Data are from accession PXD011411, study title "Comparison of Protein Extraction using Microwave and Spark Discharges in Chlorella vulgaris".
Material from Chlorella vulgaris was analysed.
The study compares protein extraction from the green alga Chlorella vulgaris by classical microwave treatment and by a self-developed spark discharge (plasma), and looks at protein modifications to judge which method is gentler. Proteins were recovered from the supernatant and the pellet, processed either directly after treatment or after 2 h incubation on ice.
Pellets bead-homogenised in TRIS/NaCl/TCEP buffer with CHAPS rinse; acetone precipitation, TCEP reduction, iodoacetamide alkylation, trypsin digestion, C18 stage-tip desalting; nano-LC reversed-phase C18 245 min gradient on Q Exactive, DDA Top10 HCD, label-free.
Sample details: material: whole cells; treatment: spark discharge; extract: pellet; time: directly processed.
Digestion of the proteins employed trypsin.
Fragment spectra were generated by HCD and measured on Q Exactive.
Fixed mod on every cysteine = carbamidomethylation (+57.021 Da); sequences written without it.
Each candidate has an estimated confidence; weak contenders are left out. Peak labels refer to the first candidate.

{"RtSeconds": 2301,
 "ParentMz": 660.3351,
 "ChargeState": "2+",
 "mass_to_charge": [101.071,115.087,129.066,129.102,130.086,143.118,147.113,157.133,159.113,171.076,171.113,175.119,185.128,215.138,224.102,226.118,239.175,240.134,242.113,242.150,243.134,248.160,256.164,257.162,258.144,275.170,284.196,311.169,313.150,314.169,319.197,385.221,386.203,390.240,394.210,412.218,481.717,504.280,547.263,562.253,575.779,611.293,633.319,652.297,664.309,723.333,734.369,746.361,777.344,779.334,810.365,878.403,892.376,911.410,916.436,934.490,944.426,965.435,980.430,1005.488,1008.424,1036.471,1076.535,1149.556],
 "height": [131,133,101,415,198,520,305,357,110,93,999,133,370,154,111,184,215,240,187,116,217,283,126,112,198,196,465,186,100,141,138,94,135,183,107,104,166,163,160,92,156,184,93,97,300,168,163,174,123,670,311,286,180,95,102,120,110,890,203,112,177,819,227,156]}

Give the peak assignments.
171.11: b2
965.44: y8
1036.47: y9
779.33: y6
143.12: a2
284.20: b3
129.10: y1-H2O
185.13: int AI
157.13: int AI-CO
147.11: y1
664.31: y5
878.40: y7
258.14: y2-NH3
130.09: y1-NH3
275.17: y2
504.28: y4
1149.56: y10
386.20: y3-NH3
101.07: Imm-Q
256.16: int AIA
257.16: y2-H2O
385.22: y3-H2O

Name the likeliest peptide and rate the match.
VAIASVDCTQQK
Match confidence: near certain